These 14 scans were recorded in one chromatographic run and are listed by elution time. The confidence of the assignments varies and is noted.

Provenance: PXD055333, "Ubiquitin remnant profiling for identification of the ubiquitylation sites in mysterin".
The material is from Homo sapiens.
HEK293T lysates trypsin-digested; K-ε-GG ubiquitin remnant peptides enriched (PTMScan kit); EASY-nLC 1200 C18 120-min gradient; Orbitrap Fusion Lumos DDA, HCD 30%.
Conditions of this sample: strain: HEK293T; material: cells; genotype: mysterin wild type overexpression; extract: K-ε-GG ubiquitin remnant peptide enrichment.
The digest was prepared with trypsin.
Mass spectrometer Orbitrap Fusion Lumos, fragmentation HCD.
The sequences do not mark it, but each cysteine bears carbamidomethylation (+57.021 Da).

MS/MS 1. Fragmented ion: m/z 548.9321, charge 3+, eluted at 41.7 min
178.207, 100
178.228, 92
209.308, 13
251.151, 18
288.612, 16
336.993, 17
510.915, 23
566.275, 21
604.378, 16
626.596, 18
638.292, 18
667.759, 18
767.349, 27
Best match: HLQQEK(gg)ECLMSK 90%
Matched intensity: 16%
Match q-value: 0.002
Organism: Homo sapiens
What each peak is:
m/z 251.15: b2
m/z 638.29: y5
m/z 767.35: y6

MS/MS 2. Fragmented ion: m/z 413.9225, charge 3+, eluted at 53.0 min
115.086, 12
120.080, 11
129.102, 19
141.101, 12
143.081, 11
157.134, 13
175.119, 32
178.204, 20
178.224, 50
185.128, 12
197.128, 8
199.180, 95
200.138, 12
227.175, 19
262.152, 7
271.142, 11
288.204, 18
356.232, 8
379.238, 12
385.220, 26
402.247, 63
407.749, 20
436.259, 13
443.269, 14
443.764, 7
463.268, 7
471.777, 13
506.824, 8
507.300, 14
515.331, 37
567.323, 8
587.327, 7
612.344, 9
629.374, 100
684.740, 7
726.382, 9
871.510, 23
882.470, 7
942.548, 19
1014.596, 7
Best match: LLAAK(gg)NINLR 99%
Matched intensity: 67%
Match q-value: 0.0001
Organism: Homo sapiens
What each peak is:
m/z 115.09: internal AA-CO
m/z 143.08: internal AA
m/z 157.13: internal LA-CO
m/z 175.12: y1
m/z 185.13: internal LA
m/z 199.18: a2
m/z 227.18: b2
m/z 288.20: y2
m/z 385.22: y3-NH3
m/z 402.25: y3
m/z 436.26: y6^2
m/z 463.27: y7-NH3^2
m/z 471.78: y7^2
m/z 507.30: y8^2
m/z 515.33: y4
m/z 612.34: y5-NH3
m/z 629.37: y5
m/z 871.51: y6
m/z 942.55: y7

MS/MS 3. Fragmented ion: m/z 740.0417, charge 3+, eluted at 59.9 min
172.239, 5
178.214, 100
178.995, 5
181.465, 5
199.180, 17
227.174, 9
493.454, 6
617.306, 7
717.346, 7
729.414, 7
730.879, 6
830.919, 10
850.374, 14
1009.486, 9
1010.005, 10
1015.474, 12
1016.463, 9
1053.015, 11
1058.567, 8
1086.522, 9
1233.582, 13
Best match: ISDEILSDTIGEK(gg)KEPSDK 35% / ISDEILSDTIGEKK(gg)EPSDK 15% / ISDEILSDTIGEKKEPSDK(gg) 10%
What each peak is (best match):
m/z 730.88: y12^2
m/z 830.92: y14^2
m/z 1009.49: y17^2
m/z 1053.02: y18^2

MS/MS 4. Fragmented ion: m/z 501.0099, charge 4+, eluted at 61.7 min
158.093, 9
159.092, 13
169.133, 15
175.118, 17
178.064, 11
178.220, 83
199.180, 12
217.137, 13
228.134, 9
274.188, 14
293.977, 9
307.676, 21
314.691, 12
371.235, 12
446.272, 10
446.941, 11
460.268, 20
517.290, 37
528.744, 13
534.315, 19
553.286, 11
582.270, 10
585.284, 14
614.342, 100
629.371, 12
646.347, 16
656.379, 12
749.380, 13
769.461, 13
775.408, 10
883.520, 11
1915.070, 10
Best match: KGDK(gg)ILLNACCPGWVR 65% / K(gg)GDKILLNACCPGWVR 30%
Organism: Homo sapiens
What each peak is (best match):
m/z 158.09: y1-NH3
m/z 159.09: imm W
m/z 175.12: y1
m/z 228.13: internal LN
m/z 274.19: y2
m/z 307.68: y5^2
m/z 460.27: y3
m/z 517.29: y4
m/z 534.32: b9^2
m/z 614.34: y5
m/z 656.38: b5
m/z 769.46: b6

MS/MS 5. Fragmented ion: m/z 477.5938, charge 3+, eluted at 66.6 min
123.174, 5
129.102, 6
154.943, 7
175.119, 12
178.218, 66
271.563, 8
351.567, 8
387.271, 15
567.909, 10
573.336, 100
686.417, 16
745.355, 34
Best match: MK(gg)EELIGELVR 90%
Matched intensity: 62%
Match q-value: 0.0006
Organism: Homo sapiens
What each peak is:
m/z 175.12: y1
m/z 387.27: y3
m/z 573.34: y5
m/z 686.42: y6
m/z 745.36: b5

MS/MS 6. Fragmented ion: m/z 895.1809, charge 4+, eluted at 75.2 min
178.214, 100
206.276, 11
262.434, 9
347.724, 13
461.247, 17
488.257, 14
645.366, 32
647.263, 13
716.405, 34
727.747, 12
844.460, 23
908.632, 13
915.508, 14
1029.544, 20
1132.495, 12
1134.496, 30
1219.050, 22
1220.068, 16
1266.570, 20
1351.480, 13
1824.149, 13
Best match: KIYCVACQELDSDVDK(gg)DNPALNAQAALSQAR 40% / K(gg)IYCVACQELDSDVDKDNPALNAQAALSQAR 20%
What each peak is (best match):
m/z 461.25: y4
m/z 645.37: y6
m/z 716.41: y7
m/z 844.46: y8
m/z 915.51: y9
m/z 1029.54: y10
m/z 1134.50: b18^2
m/z 1266.57: b21-NH3^2

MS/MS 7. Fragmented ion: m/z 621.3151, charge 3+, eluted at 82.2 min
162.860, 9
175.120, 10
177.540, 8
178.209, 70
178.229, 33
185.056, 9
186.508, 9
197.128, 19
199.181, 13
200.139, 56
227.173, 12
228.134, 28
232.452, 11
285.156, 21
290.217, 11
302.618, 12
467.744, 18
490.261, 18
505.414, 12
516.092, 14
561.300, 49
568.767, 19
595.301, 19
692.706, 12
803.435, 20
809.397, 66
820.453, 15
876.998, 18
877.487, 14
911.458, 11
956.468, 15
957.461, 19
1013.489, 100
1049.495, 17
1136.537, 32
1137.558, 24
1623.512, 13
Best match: QLEELLSDMK(gg)ADVTR 99%
Matched intensity: 24%
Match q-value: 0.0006
What each peak is:
m/z 175.12: y1
m/z 467.74: y7^2
m/z 490.26: y4
m/z 561.30: y5
m/z 568.77: y9^2
m/z 595.30: b5-H2O
m/z 803.44: y6
m/z 1049.50: y8
m/z 1136.54: y9

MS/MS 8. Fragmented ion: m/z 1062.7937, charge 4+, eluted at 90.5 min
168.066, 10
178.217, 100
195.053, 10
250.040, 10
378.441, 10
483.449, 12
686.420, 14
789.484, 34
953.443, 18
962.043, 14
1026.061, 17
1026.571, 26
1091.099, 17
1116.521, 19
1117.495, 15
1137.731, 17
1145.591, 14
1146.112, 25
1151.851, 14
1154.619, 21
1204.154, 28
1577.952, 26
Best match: YYPTAEEVYGPEVETIVQEEDTQPLTEPIIKPVK(gg)TK 50% / YYPTAEEVYGPEVETIVQEEDTQPLTEPIIKPVKTK(gg) 5%
What each peak is (best match):
m/z 686.42: y5
m/z 789.48: y13^2
m/z 1026.06: y17^2
m/z 1026.57: y17^2 13C
m/z 1137.73: y9
m/z 1146.11: y19-NH3^2
m/z 1154.62: y19^2
m/z 1204.15: y20^2
m/z 1577.95: y13

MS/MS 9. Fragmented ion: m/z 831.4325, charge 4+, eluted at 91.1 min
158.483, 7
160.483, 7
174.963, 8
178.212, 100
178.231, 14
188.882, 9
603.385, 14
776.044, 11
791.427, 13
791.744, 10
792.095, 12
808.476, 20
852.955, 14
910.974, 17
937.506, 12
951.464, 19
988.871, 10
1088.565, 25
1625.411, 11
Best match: LNMHNLVEPVNK(gg)DLEFQLHEPFLLYR 60%
What each peak is:
m/z 791.43: y18^3
m/z 808.48: y6
m/z 852.96: y13^2
m/z 937.51: y7
m/z 951.46: b8
m/z 1088.57: y16^2

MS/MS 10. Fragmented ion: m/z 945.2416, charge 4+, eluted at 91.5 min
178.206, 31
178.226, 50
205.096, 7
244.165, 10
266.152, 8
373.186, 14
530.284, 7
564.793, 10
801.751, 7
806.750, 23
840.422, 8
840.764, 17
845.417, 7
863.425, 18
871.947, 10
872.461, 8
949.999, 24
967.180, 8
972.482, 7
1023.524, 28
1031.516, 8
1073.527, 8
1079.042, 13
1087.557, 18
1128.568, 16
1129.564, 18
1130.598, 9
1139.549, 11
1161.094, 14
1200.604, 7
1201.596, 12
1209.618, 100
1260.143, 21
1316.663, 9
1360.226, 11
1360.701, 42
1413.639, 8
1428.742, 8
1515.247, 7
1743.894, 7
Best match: FGLSSGLSNPVSLTPFQFGVSNLGQEEKK(gg)EELPK 45% / FGLSSGLSNPVSLTPFQFGVSNLGQEEK(gg)KEELPK 45%
Organism: Homo sapiens
What each peak is (best match):
m/z 205.10: b2
m/z 244.17: y2
m/z 373.19: internal PFQ
m/z 806.75: y20^3
m/z 840.42: y21^3
m/z 845.42: b9-H2O
m/z 863.43: b9
m/z 871.95: y14^2
m/z 950.00: y16^2
m/z 1023.52: y17^2
m/z 1079.04: y18-NH3^2
m/z 1087.56: y18^2
m/z 1128.57: b12-H2O
m/z 1129.56: b12-NH3
m/z 1161.09: y19^2
m/z 1200.60: y20-H2O^2
m/z 1209.62: y20^2
m/z 1260.14: y21^2
m/z 1316.66: y22^2
m/z 1360.23: y23^2
m/z 1360.70: b14
m/z 1428.74: y11

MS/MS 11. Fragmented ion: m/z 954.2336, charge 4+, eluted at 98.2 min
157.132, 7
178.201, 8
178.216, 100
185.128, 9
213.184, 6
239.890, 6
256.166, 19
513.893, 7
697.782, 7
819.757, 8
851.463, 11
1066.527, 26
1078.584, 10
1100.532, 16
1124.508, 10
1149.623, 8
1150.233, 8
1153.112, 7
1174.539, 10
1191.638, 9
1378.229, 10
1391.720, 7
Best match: AIALFTPDACGLSDPAHVESLQEK(gg)AQVALTEYVR 60%
What each peak is:
m/z 157.13: a2
m/z 185.13: b2
m/z 256.17: b3
m/z 851.46: y7
m/z 1066.53: y28^3
m/z 1078.58: y9
m/z 1149.62: y10
m/z 1191.64: y20^2

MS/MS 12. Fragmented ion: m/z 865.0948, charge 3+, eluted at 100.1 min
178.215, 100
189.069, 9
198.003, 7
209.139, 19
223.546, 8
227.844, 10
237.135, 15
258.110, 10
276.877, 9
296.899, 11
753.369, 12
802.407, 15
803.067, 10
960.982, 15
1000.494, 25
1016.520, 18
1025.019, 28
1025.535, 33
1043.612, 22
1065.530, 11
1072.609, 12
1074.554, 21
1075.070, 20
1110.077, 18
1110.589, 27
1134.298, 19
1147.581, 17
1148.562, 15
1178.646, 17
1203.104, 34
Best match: GMGEAVQEFVDKEEKDAIEELVK 60%
What each peak is:
m/z 189.07: b2
m/z 258.11: internal GEA
m/z 802.41: y21^3
m/z 960.98: y16^2
m/z 1025.02: y17^2
m/z 1074.55: y18^2
m/z 1110.08: y19^2
m/z 1203.10: y21^2

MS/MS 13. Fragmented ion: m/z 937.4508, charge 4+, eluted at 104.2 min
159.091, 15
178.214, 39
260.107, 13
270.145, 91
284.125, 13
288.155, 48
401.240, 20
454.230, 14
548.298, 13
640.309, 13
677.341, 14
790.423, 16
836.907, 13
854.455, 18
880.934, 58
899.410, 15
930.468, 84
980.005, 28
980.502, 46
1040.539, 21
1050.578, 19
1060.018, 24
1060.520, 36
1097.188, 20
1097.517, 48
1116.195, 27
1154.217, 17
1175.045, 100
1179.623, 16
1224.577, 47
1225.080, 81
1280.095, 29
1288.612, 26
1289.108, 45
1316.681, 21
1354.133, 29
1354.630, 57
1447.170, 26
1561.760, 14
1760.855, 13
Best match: STVIGPGELWMQVDDCVVAQNMHELFLEK(gg)MR 99%
Matched intensity: 92%
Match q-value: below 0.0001
Organism: Homo sapiens
What each peak is:
m/z 159.09: imm W
m/z 260.11: internal MQ
m/z 270.15: b3-H2O
m/z 284.13: internal PGE
m/z 288.16: b3
m/z 401.24: b4
m/z 548.30: y3
m/z 677.34: y4
m/z 790.42: y5
m/z 836.91: y12-NH3^2
m/z 854.46: b9
m/z 880.93: y13^2
m/z 930.47: y14^2
m/z 980.01: y15^2
m/z 980.50: y15^2 13C
m/z 1040.54: b10
m/z 1050.58: y7
m/z 1060.02: y16^2
m/z 1060.52: y16^2 13C
m/z 1097.19: y26^3
m/z 1097.52: y26^3 13C
m/z 1116.20: y27^3
m/z 1175.05: y18^2
m/z 1179.62: y8
m/z 1224.58: y19^2
m/z 1225.08: y19^2 13C
m/z 1280.10: y20-NH3^2
m/z 1288.61: y20^2
m/z 1289.11: y20^2 13C
m/z 1316.68: y9
m/z 1354.13: y21^2
m/z 1354.63: y21^2 13C
m/z 1447.17: y22^2
m/z 1561.76: y11
m/z 1760.86: y13

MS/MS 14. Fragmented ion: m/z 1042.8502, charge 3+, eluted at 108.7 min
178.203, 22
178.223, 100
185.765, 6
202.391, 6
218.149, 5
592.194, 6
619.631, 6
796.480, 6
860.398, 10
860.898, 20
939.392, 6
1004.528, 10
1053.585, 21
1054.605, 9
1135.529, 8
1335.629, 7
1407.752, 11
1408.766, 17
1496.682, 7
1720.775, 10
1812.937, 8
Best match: SLLVVHFWAPWAPQCAQMNEVMAELAK 60%
What each peak is:
m/z 218.15: y2
m/z 796.48: b7
m/z 860.40: y15^2
m/z 860.90: y15^2 13C
m/z 1004.53: y9
m/z 1053.59: b9
m/z 1135.53: y10
m/z 1407.75: b12
m/z 1408.77: b12 13C